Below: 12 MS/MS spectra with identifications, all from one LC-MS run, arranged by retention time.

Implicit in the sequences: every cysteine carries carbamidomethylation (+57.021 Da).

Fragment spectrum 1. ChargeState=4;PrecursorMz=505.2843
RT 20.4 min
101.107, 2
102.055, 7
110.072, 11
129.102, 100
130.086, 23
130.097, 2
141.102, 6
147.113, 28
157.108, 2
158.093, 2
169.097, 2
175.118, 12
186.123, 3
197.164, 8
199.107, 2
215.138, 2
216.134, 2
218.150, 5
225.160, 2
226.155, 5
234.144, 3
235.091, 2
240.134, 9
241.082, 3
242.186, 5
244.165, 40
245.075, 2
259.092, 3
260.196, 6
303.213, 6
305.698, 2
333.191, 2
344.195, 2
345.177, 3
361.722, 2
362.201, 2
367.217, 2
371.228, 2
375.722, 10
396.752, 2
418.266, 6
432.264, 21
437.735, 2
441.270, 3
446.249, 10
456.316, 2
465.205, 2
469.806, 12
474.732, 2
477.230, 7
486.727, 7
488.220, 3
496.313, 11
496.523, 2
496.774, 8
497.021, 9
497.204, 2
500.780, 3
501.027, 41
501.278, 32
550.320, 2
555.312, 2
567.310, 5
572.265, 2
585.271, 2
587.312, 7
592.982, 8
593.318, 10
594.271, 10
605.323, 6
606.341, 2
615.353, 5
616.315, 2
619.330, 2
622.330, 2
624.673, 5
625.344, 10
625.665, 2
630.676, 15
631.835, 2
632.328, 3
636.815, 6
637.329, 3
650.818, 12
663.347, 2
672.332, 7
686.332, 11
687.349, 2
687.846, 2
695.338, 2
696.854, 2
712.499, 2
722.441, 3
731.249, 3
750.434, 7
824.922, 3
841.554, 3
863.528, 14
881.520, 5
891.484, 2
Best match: KLKEKEELETGKKDQSK (99%)
Calculated monoisotopic mass: 2017.1055 Da | Precursor mass error: +1.3 ppm | Observed mass: 2017.108 Da
Interpreted peaks:
* 101.11 = a1
* 102.06 = immonium E
* 129.10 = y1-H2O
* 130.09 = y1-NH3
* 147.11 = y1
* 216.13 = y2-H2O
* 225.16 = b2-NH3
* 234.14 = y2
* 242.19 = b2
* 305.70 = b5-NH3(2+)
* 344.20 = y3-H2O
* 345.18 = y3-NH3
* 362.20 = y3
* 367.22 = y6(2+)
* 371.23 = LKE internal
* 437.74 = y8-NH3(2+)
* 446.25 = y8(2+)
* 477.23 = y4
* 500.78 = parent-H2O(4+)
* 501.03 = parent-NH3(4+)
* 501.28 = parent-NH3(4+) 13C
* 555.31 = b9-H2O(2+)
* 567.31 = y10(2+)
* 587.31 = y5-H2O
* 592.98 = y15(3+)
* 593.32 = y15(3+) 13C
* 605.32 = y5
* 624.67 = b16(3+)
* 630.68 = y16(3+)
* 631.84 = y11(2+)
* 687.35 = y12-H2O(2+)
* 687.85 = y12-NH3(2+)
* 824.92 = y14(2+)
* 891.48 = y8

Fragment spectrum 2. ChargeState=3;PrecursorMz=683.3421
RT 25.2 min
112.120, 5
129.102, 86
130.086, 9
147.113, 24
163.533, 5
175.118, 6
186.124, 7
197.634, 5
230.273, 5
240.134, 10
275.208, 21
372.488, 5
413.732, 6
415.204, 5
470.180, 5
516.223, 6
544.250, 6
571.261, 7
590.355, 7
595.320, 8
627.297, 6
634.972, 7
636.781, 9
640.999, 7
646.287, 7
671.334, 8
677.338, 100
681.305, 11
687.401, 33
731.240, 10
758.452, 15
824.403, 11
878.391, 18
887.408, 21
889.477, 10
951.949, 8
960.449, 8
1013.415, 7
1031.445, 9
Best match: ESGKADRDGDKMAPSVEKK (90%)
Calculated monoisotopic mass: 2047.0004 Da | Precursor mass error: +2.0 ppm | Observed mass: 2047.004 Da
Interpreted peaks:
* 129.10 = y1-H2O
* 130.09 = y1-NH3
* 147.11 = y1
* 186.12 = GK internal
* 275.21 = y2
* 516.22 = b10(2+)
* 571.26 = b11-H2O(2+)
* 590.36 = y5
* 595.32 = y11(2+)
* 636.78 = b12-H2O(2+)
* 677.34 = parent-H2O(3+)
* 681.31 = b13(2+)
* 687.40 = y6
* 758.45 = y7
* 878.39 = b17-H2O(2+)
* 887.41 = b17(2+)
* 889.48 = y8
* 1013.42 = b10-H2O
* 1031.45 = b10

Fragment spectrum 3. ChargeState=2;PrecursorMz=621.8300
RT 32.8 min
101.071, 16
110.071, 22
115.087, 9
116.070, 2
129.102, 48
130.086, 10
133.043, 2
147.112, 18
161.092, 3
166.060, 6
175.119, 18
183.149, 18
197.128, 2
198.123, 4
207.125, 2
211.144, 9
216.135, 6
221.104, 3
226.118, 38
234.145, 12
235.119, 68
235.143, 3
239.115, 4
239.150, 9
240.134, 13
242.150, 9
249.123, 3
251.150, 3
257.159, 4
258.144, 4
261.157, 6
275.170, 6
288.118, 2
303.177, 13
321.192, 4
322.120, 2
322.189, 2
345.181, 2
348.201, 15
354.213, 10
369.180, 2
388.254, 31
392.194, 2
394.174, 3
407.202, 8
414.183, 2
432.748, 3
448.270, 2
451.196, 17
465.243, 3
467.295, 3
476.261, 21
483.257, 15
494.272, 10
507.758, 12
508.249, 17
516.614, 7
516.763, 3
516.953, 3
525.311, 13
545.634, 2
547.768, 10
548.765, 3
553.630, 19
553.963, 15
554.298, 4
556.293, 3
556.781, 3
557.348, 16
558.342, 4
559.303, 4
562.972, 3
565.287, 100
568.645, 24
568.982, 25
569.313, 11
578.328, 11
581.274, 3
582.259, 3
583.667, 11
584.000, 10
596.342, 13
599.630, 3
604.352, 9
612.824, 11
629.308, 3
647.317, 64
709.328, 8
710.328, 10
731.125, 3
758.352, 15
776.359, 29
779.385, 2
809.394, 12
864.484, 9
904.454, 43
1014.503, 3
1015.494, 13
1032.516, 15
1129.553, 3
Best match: LPQKEPVGCSK (99%)
Calculated monoisotopic mass: 1241.6438 Da | Precursor mass error: +1.3 ppm | Observed mass: 1241.645 Da
Interpreted peaks:
* 101.07 = immonium Q
* 129.10 = y1-H2O
* 130.09 = y1-NH3
* 133.04 = immonium C(cam)
* 147.11 = y1
* 183.15 = a2
* 211.14 = b2
* 216.14 = y2-H2O
* 234.15 = y2
* 321.19 = b3-H2O
* 354.21 = PQK internal
* 394.17 = y3
* 451.20 = y4
* 467.30 = b4
* 483.26 = PQKE internal
* 507.76 = y9-H2O(2+)
* 508.25 = y9-NH3(2+)
* 516.76 = y9(2+)
* 565.29 = y10(2+)
* 578.33 = b5-H2O
* 596.34 = b5
* 612.82 = parent-H2O(2+)
* 629.31 = y6-H2O
* 647.32 = y6
* 758.35 = y7-H2O
* 776.36 = y7
* 904.45 = y8
* 1014.50 = y9-H2O
* 1015.49 = y9-NH3
* 1032.52 = y9

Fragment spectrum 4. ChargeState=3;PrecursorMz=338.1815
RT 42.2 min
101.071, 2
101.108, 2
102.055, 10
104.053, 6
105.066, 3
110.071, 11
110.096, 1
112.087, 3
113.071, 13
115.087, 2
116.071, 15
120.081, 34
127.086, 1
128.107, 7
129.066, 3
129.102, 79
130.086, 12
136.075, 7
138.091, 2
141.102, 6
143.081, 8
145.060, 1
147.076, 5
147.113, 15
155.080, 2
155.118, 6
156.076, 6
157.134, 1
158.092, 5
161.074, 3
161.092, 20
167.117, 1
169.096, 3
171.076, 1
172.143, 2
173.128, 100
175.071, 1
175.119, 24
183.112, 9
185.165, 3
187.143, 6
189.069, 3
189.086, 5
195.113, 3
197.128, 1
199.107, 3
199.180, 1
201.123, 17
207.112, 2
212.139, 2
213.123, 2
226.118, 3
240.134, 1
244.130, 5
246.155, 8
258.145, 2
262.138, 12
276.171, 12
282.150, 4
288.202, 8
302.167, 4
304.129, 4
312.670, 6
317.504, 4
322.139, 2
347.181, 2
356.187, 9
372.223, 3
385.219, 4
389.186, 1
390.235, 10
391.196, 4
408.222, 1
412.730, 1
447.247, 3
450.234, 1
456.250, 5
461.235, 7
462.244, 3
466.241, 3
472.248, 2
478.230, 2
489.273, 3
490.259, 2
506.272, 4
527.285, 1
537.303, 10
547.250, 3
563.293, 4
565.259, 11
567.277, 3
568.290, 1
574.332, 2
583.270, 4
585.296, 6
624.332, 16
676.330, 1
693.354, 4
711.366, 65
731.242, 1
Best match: TSISSFKDK (99%)
Calculated monoisotopic mass: 1011.5237 Da | Precursor mass error: -1.0 ppm | Observed mass: 1011.523 Da
Interpreted peaks:
* 101.11 = immonium K
* 120.08 = immonium F
* 129.10 = y1-H2O
* 130.09 = y1-NH3
* 147.11 = y1
* 161.09 = a2
* 171.08 = b2-H2O
* 189.09 = b2
* 244.13 = y2-H2O
* 262.14 = y2
* 302.17 = b3
* 304.13 = SSF-H2O internal
* 312.67 = y5(2+)
* 322.14 = SSF internal
* 347.18 = y6-H2O(2+)
* 356.19 = y6(2+)
* 372.22 = y3-H2O
* 390.24 = y3
* 391.20 = FKD internal
* 412.73 = y7(2+)
* 450.23 = SSFK internal
* 456.25 = y8(2+)
* 478.23 = SFKD internal
* 537.30 = y4
* 624.33 = y5
* 693.35 = y6-H2O
* 711.37 = y6

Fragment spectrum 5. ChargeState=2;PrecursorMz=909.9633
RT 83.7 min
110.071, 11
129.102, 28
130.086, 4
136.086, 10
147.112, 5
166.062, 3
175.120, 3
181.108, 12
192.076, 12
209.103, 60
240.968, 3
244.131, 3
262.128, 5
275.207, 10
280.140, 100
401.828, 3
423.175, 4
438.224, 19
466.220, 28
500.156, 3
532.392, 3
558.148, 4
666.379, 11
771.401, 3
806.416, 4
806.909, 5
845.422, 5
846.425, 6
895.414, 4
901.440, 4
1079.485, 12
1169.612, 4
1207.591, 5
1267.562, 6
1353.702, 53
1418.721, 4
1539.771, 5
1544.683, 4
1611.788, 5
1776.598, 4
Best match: AHAWPSPYKDYEVKK (99%)
Calculated monoisotopic mass: 1817.9101 Da | Precursor mass error: +1.1 ppm | Observed mass: 1817.912 Da
Interpreted peaks:
* 110.07 = immonium H
* 129.10 = y1-H2O
* 130.09 = y1-NH3
* 147.11 = y1
* 181.11 = a2
* 209.10 = b2
* 244.13 = KD internal
* 262.13 = b3-H2O
* 275.21 = y2
* 280.14 = b3
* 438.22 = a4
* 466.22 = b4
* 666.38 = y5
* 901.44 = parent-NH3(2+)
* 1169.61 = y9
* 1353.70 = y11
* 1539.77 = y12

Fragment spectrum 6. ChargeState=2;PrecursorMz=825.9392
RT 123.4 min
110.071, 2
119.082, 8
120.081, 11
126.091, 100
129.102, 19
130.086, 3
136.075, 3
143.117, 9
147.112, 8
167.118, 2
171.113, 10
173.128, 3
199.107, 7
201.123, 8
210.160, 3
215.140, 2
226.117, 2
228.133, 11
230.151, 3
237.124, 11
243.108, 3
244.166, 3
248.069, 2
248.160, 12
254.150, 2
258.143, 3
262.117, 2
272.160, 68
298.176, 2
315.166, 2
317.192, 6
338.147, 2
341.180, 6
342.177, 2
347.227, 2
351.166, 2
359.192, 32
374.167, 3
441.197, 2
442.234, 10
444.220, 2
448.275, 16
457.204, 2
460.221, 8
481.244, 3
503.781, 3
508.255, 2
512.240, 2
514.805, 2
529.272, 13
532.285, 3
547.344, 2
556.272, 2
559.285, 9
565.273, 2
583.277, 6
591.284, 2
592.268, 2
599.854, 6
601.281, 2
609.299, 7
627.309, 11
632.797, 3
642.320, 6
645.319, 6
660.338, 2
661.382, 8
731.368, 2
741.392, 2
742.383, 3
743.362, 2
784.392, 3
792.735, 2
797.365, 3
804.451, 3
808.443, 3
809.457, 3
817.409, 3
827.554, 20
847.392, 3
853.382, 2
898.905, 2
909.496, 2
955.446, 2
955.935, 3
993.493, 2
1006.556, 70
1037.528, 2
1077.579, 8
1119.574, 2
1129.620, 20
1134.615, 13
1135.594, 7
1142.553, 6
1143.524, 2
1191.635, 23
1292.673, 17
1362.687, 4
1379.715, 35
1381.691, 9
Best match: [Acetyl]-TKSTGGAPTFNVTVTK (95%)
Calculated monoisotopic mass: 1649.8625 Da | Precursor mass error: +0.8 ppm | Observed mass: 1649.864 Da
Interpreted peaks:
* 120.08 = immonium F
* 129.10 = y1-H2O
* 130.09 = y1-NH3
* 147.11 = y1
* 171.11 = PT-CO internal
* 173.13 = VT-CO internal
* 199.11 = PT internal
* 201.12 = VT internal
* 226.12 = GAP internal
* 230.15 = y2-H2O
* 244.17 = a2
* 248.16 = y2
* 254.15 = b2-H2O
* 262.12 = FN internal
* 272.16 = b2
* 315.17 = NVT internal
* 341.18 = b3-H2O
* 347.23 = y3
* 359.19 = b3
* 442.23 = b4-H2O
* 448.28 = y4
* 460.22 = PTFN internal
* 503.78 = y9(2+)
* 547.34 = y5
* 556.27 = b6-H2O
* 559.29 = PTFNV internal
* 627.31 = b7-H2O
* 645.32 = b7
* 660.34 = PTFNVT internal
* 661.38 = y6
* 909.50 = y8
* 1006.56 = y9
* 1077.58 = y10
* 1134.62 = y11
* 1191.64 = y12
* 1292.67 = y13
* 1362.69 = y14-NH3
* 1379.72 = y14

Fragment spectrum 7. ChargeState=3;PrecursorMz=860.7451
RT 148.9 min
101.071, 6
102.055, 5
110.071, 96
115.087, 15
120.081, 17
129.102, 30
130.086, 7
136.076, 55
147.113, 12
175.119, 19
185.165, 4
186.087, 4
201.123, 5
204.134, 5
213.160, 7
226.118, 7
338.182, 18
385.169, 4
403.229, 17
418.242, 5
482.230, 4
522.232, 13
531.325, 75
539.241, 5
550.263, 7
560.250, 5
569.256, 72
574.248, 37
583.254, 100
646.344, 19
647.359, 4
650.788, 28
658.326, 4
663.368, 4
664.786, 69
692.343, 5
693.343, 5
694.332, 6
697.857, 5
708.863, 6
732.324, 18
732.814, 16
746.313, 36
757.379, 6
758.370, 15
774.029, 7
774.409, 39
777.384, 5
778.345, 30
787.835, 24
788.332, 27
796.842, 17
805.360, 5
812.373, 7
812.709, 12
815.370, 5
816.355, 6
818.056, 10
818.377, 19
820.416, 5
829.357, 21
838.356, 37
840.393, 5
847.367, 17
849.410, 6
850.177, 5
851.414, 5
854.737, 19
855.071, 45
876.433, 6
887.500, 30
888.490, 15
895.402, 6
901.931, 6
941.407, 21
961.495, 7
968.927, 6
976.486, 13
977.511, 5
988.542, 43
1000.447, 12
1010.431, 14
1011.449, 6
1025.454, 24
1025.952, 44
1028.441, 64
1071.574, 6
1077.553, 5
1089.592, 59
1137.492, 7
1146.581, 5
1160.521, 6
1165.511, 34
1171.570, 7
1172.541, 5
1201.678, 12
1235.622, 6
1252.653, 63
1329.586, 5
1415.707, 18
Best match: [Gln->pyro-Glu]-QGPGPSRDYSHYYTTIQDLRDK (99%)
Calculated monoisotopic mass: 2579.2041 Da | Precursor mass error: +3.6 ppm | Observed mass: 2579.213 Da
Interpreted peaks:
* 101.07 = immonium Q
* 110.07 = immonium H
* 129.10 = y1-H2O
* 130.09 = y1-NH3
* 136.08 = immonium Y
* 147.11 = y1
* 418.24 = y3
* 522.23 = SRDY internal
* 531.33 = y4
* 574.25 = b11-H2O(2+)
* 583.25 = b11(2+)
* 646.34 = y5
* 664.79 = b12(2+)
* 746.31 = b13(2+)
* 757.38 = y6-NH3
* 774.41 = y6
* 778.35 = b8
* 787.84 = b14-H2O(2+)
* 788.33 = b14-NH3(2+)
* 796.84 = b14(2+)
* 820.42 = y13(2+)
* 838.36 = b15-H2O(2+)
* 847.37 = b15(2+)
* 854.74 = parent-H2O(3+)
* 855.07 = parent-NH3(3+)
* 887.50 = y7
* 895.40 = b16-NH3(2+)
* 901.93 = y14(2+)
* 941.41 = b9
* 988.54 = y8
* 1000.45 = a10
* 1010.43 = b10-H2O
* 1025.45 = b18(2+)
* 1025.95 = b18(2+) 13C
* 1028.44 = b10
* 1071.57 = y9-H2O
* 1089.59 = y9
* 1165.51 = b11
* 1235.62 = y10-NH3
* 1252.65 = y10
* 1415.71 = y11

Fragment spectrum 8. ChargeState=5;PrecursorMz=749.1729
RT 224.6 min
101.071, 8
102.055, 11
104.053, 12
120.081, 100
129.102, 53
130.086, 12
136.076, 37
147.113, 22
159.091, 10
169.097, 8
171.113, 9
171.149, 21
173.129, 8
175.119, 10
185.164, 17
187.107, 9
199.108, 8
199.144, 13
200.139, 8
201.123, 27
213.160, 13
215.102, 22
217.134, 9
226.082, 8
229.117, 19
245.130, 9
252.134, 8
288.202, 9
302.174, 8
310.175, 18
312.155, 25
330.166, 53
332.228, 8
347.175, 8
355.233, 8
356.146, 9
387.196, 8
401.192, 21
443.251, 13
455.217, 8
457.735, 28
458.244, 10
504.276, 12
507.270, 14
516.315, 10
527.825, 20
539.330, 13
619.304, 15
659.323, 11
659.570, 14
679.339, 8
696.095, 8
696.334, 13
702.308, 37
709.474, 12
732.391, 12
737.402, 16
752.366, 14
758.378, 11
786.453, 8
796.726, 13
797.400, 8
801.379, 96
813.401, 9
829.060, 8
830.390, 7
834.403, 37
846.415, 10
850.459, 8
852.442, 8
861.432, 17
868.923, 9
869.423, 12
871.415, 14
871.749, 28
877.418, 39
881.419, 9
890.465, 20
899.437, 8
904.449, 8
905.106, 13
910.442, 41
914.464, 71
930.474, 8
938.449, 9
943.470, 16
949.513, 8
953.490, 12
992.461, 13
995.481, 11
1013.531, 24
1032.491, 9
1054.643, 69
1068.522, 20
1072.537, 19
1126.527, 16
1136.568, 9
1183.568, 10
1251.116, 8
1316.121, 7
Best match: M[Oxidation]AKPEEVLVVENDQGEVVREFMKDTDSINLYK (90%)
Calculated monoisotopic mass: 3740.8277 Da | Precursor mass error: +0.1 ppm | Observed mass: 3740.828 Da
Interpreted peaks:
* 101.07 = immonium Q
* 102.06 = immonium E
* 104.05 = immonium M
* 120.08 = immonium F
* 129.10 = y1-H2O
* 130.09 = y1-NH3
* 136.08 = immonium Y
* 147.11 = y1
* 171.15 = VV-CO internal
* 173.13 = SI-CO internal
* 185.16 = VL-CO internal
* 199.14 = VV internal
* 200.14 = AK internal
* 201.12 = SI internal
* 213.16 = VL internal
* 229.12 = EV internal
* 310.18 = y2
* 347.18 = b3
* 356.15 = PEE internal
* 401.19 = b7(2+)
* 457.74 = b8(2+)
* 507.27 = b9(2+)
* 702.31 = b6
* 801.38 = b7
* 834.40 = y21(3+)
* 852.44 = y7
* 877.42 = y22(3+)
* 910.44 = y23(3+)
* 914.46 = b8
* 943.47 = y24(3+)
* 953.49 = y8
* 1013.53 = b9
* 1068.52 = y9
* 1072.54 = y18(2+)
* 1136.57 = y19(2+)

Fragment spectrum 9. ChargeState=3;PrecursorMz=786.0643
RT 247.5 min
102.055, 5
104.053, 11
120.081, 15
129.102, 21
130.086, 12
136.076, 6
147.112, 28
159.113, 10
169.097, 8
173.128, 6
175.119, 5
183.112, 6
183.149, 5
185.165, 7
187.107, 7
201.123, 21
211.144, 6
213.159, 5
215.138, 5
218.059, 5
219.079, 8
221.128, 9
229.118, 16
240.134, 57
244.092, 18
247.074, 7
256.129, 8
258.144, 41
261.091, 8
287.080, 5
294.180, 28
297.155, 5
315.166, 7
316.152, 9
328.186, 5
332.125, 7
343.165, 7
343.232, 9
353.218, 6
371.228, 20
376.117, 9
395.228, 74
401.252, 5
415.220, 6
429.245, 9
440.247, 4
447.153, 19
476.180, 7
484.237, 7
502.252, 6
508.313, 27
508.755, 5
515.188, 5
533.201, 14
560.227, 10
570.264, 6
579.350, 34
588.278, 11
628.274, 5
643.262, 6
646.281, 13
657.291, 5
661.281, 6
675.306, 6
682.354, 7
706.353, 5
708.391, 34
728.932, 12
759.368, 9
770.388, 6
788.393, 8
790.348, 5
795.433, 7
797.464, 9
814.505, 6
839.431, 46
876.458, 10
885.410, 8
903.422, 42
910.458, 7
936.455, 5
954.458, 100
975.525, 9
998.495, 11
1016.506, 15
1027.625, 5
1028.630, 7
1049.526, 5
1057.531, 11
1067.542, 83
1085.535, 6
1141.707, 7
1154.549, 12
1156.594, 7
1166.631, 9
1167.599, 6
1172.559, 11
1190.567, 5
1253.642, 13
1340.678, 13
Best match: GSLLGCSIDISSVLDMEAITFK (99%)
Calculated monoisotopic mass: 2355.1702 Da | Precursor mass error: +0.4 ppm | Observed mass: 2355.171 Da
Interpreted peaks:
* 102.06 = immonium E
* 104.05 = immonium M
* 120.08 = immonium F
* 129.10 = y1-H2O
* 130.09 = y1-NH3
* 147.11 = y1
* 159.11 = SV-CO internal
* 169.10 = SV-H2O internal
* 173.13 = SL-CO internal
* 183.11 = SL-H2O internal
* 185.17 = VL-CO internal
* 187.11 = SV internal
* 201.12 = SL internal
* 213.16 = VL internal
* 215.14 = IT internal
* 218.06 = GC internal
* 219.08 = DM-CO internal
* 229.12 = ID internal
* 240.13 = b3-H2O
* 247.07 = DM internal
* 258.14 = b3
* 261.09 = ME internal
* 294.18 = y2
* 316.15 = SID internal
* 328.19 = VLD internal
* 332.13 = MEA internal
* 343.23 = a4
* 353.22 = b4-H2O
* 371.23 = b4
* 376.12 = DME internal
* 395.23 = y3
* 415.22 = SVLD internal
* 447.15 = DMEA internal
* 476.18 = CSID internal
* 508.31 = y4
* 570.26 = b6-H2O
* 579.35 = y5
* 588.28 = b6
* 675.31 = b7
* 708.39 = y6
* 770.39 = b8-H2O
* 788.39 = b8
* 839.43 = y7
* 885.41 = b9-H2O
* 903.42 = b9
* 936.46 = y8-H2O
* 954.46 = y8
* 998.50 = b10-H2O
* 1016.51 = b10
* 1049.53 = y9-H2O
* 1067.54 = y9
* 1085.54 = b11-H2O
* 1172.56 = b12-H2O
* 1190.57 = b12
* 1253.64 = y11
* 1340.68 = y12

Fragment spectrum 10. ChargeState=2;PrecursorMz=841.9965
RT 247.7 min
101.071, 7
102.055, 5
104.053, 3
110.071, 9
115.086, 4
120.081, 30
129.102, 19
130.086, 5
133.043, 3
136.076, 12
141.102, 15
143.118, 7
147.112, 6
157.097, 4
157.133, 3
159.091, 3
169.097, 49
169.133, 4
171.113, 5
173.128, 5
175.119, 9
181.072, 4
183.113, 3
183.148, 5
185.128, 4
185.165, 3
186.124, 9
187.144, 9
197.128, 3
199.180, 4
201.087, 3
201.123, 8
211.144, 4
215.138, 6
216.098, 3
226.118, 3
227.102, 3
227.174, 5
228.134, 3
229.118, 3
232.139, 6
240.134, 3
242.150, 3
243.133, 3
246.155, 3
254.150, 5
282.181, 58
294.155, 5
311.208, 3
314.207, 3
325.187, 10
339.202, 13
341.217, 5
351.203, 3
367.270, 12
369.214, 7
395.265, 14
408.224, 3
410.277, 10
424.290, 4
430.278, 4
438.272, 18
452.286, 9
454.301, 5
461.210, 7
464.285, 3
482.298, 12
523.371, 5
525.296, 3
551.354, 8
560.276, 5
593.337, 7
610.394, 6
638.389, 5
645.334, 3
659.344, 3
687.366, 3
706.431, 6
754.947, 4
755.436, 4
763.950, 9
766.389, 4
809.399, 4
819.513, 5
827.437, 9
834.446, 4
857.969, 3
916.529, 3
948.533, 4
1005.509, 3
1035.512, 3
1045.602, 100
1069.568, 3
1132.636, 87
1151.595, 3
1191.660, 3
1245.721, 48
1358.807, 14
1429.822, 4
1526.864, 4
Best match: GVPALLSPELLYALAR (99%)
Calculated monoisotopic mass: 1681.9767 Da | Precursor mass error: +1.0 ppm | Observed mass: 1681.978 Da
Interpreted peaks:
* 102.06 = immonium E
* 129.10 = a2
* 136.08 = immonium Y
* 141.10 = PA-CO internal
* 157.10 = b2
* 157.13 = AL-CO internal
* 169.10 = PA internal
* 169.13 = VP-CO internal
* 173.13 = LS-CO internal
* 175.12 = y1
* 183.11 = LS-H2O internal
* 185.13 = AL internal
* 197.13 = VP internal
* 199.18 = LL-CO internal
* 201.12 = LS internal
* 215.14 = EL-CO internal
* 227.10 = PE internal
* 227.17 = LL internal
* 243.13 = EL internal
* 246.16 = y2
* 254.15 = b3
* 282.18 = PAL internal
* 314.21 = LLS internal
* 325.19 = b4
* 395.27 = PALL internal
* 410.28 = a5
* 430.28 = y4
* 438.27 = b5
* 482.30 = PALLS internal
* 551.35 = b6
* 593.34 = y5
* 610.39 = a7
* 638.39 = b7
* 687.37 = PELLYA internal
* 706.43 = y6
* 754.95 = y14-H2O(2+)
* 755.44 = y14-NH3(2+)
* 763.95 = y14(2+)
* 819.51 = y7
* 1045.60 = y9
* 1132.64 = y10
* 1245.72 = y11
* 1358.81 = y12
* 1429.82 = y13

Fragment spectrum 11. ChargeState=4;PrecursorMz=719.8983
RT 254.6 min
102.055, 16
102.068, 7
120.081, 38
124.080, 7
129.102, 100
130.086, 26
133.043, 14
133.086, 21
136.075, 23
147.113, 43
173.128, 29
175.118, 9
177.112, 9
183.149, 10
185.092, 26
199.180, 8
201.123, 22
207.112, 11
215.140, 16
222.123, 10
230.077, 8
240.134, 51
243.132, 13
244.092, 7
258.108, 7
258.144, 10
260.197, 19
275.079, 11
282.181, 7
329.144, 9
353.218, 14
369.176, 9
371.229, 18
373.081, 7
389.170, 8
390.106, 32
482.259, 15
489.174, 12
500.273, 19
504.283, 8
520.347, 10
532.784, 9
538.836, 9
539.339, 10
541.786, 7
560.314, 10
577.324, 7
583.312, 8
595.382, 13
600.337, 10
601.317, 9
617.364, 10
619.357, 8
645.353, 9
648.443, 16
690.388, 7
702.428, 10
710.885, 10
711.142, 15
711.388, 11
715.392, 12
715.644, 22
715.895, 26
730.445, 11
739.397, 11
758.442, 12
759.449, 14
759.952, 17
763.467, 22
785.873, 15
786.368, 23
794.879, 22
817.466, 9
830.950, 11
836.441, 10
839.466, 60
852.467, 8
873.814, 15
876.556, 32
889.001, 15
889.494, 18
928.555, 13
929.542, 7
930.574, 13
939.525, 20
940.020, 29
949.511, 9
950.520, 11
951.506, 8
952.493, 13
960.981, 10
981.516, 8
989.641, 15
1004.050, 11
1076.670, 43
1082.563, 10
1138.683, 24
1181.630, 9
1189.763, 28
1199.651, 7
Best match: EKIEKELETVCNDVLSLLDKFLIK (99%)
Calculated monoisotopic mass: 2875.5616 Da | Precursor mass error: +0.8 ppm | Observed mass: 2875.564 Da
Interpreted peaks:
* 102.06 = a1
* 120.08 = immonium F
* 129.10 = y1-H2O
* 130.09 = y1-NH3
* 133.04 = immonium C(cam)
* 147.11 = y1
* 173.13 = TV-CO internal
* 177.11 = b3-H2O(2+)
* 201.12 = TV internal
* 215.14 = IE-CO internal
* 230.08 = ND internal
* 240.13 = b2-H2O
* 243.13 = IE internal
* 258.14 = b2
* 260.20 = y2
* 275.08 = CN internal
* 329.14 = NDV internal
* 353.22 = b3-H2O
* 371.23 = b3
* 390.11 = CND internal
* 482.26 = b4-H2O
* 489.17 = VCND internal
* 500.27 = b4
* 504.28 = LDKF internal
* 520.35 = y4
* 538.84 = y9(2+)
* 539.34 = y9(2+) 13C
* 541.79 = b9-H2O(2+)
* 595.38 = y10(2+)
* 648.44 = y5
* 702.43 = y12(2+)
* 715.39 = parent-H2O(4+)
* 715.64 = parent-NH3(4+)
* 715.90 = parent-NH3(4+) 13C
* 739.40 = b6-H2O
* 759.45 = y13(2+)
* 759.95 = y13(2+) 13C
* 763.47 = y6
* 785.87 = b13-H2O(2+)
* 786.37 = b13-NH3(2+)
* 794.88 = b13(2+)
* 830.95 = y14-NH3(2+)
* 839.47 = y14(2+)
* 873.81 = y22(3+)
* 876.56 = y7
* 889.00 = y15(2+)
* 939.53 = y16(2+)
* 940.02 = y16(2+) 13C
* 981.52 = b8-H2O
* 989.64 = y8
* 1004.05 = y17(2+)
* 1076.67 = y9
* 1082.56 = b9-H2O
* 1181.63 = b10-H2O
* 1189.76 = y10
* 1199.65 = b10

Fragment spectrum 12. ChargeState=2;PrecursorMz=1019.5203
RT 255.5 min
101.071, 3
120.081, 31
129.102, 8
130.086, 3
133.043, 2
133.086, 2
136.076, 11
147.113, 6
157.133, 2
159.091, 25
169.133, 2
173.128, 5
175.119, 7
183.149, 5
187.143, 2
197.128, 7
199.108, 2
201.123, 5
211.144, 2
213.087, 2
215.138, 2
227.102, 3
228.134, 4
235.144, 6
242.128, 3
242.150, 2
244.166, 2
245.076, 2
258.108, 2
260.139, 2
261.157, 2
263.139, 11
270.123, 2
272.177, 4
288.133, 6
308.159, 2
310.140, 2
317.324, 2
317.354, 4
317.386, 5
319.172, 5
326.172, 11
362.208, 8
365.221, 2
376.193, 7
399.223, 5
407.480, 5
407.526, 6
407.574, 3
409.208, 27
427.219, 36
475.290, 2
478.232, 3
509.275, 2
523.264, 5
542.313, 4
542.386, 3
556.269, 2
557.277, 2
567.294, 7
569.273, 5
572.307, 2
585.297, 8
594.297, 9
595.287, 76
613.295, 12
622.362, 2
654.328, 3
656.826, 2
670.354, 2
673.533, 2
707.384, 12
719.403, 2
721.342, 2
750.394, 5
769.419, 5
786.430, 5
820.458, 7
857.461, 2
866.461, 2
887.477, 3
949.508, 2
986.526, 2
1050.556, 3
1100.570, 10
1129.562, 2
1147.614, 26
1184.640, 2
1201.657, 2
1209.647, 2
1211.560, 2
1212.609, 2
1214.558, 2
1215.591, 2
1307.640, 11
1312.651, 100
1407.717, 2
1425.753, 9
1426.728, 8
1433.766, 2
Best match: [Gln->pyro-Glu]-QTLTWIPDSFFSSLLSGR (99%)
Calculated monoisotopic mass: 2037.0207 Da | Precursor mass error: +2.6 ppm | Observed mass: 2037.026 Da
Interpreted peaks:
* 101.07 = immonium Q
* 120.08 = immonium F
* 159.09 = immonium W
* 173.13 = SL-CO internal
* 175.12 = y1
* 183.15 = IP-CO internal
* 187.14 = TL-CO internal
* 197.13 = TL-H2O internal
* 201.12 = SL internal
* 211.14 = IP internal
* 213.09 = b2
* 215.14 = TL internal
* 260.14 = TW-CO internal
* 270.12 = TW-H2O internal
* 288.13 = TW internal
* 308.16 = b3-H2O
* 319.17 = y3
* 326.17 = b3
* 399.22 = a4
* 409.21 = b4-H2O
* 427.22 = b4
* 595.29 = b5-H2O
* 613.30 = b5
* 656.83 = y12(2+)
* 719.40 = y7
* 866.46 = y8
* 1100.57 = y10
* 1215.59 = y11
* 1312.65 = y12
* 1407.72 = y13-H2O
* 1425.75 = y13

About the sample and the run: The sample comes from Homo sapiens. Conditions of this sample: material: cell line; strain: OVCA433. Peptides were produced with trypsin as the protease. The experiment used HCD for fragmentation.